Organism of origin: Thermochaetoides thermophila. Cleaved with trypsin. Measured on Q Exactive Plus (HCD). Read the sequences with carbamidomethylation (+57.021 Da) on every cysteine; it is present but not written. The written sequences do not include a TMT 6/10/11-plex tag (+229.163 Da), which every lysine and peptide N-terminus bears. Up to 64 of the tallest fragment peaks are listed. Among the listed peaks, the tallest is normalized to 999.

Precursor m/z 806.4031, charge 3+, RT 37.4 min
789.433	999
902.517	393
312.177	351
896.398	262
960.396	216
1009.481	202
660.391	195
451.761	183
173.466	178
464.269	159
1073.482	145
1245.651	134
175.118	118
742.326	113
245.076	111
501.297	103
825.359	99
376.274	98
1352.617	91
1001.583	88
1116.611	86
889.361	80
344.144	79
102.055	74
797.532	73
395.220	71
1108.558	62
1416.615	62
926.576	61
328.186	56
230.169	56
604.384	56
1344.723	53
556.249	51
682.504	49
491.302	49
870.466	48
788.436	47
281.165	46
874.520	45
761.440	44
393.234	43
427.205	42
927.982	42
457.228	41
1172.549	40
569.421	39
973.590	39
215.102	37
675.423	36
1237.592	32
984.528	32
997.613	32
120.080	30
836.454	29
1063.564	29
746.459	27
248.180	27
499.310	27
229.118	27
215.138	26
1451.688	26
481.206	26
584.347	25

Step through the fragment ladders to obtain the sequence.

The precursor, m/z 806.4031 with charge state 3+, has neutral mass 2416.187 Da.

y series, read from the C-terminus, beginning at water plus a proton (19.018):
y1 175.118: +156.100 = R
y2 312.177: +137.059 = H
y3 427.205: +115.028 = D
y4 556.249: +129.044 = E
y5 742.326: +186.077 = W
y6 889.361: +147.035 = M(+15.99)
y7 960.396: +71.035 = A
y8 1073.482: +113.086 = L/I
y9 1172.549: +99.067 = V
y11 1416.615: +244.066 = perhaps D + E (order unknown)
MH+ minus the last y ion: 1000.58 = an open gap

In the b series, reading runs from the N-terminus and begins at a proton (1.007):
b1 393.234: +392.227 = Y with the terminal +229.16
b2 464.269: +71.035 = A
b4 660.391: +196.122 = perhaps P + V (order unknown)
b5 789.433: +129.042 = E
b6 902.517: +113.084 = L/I
b7 1001.583: +99.066 = V
b8 1116.611: +115.028 = D
b9 1245.651: +129.040 = E
b10 1344.723: +99.072 = V

Reading, N- to C-terminus: YA{196.122}ELVDEVLAM[Oxidation]WEDHR (unresolved stretches are given as masses). Any L could be I.

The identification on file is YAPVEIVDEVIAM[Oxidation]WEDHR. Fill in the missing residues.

196.122: PV, 196.121 by calculation
Calculated mass 2416.194 Da; observed 2416.187 Da.

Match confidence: 99%
Peak identities: 175.118 = y1 +R; 312.177 = y2 +H; 427.205 = y3 +D; 556.249 = y4 +E; 742.326 = y5 +W; 889.361 = y6 +M[Oxidation]; 960.396 = y7 +A; 1073.482 = y8 +I; 1172.549 = y9 +V; 1416.615 = y11 +DE; 393.234 = b1 +Y; 464.269 = b2 +A; 660.391 = b4 +PV; 789.433 = b5 +E; 902.517 = b6 +I; 1001.583 = b7 +V; 1116.611 = b8 +D; 1245.651 = b9 +E; 1344.723 = b10 +V; 825.359 = y6-CH4SO; 896.398 = y7-CH4SO; 1009.481 = y8-CH4SO; 1108.558 = y9-CH4SO; 1237.592 = y10-CH4SO; 1352.617 = y11-CH4SO; 1451.688 = y12-CH4SO; 761.440 = a5; 874.520 = a6; 973.590 = a7; 215.102 = internal-VD; 229.118 = internal-VE; 245.076 = internal-DE; 328.186 = internal-IVD; 344.144 = internal-VDE; 457.228 = internal-EIVD; 102.055 = immonium E; 230.169 = cleaved tag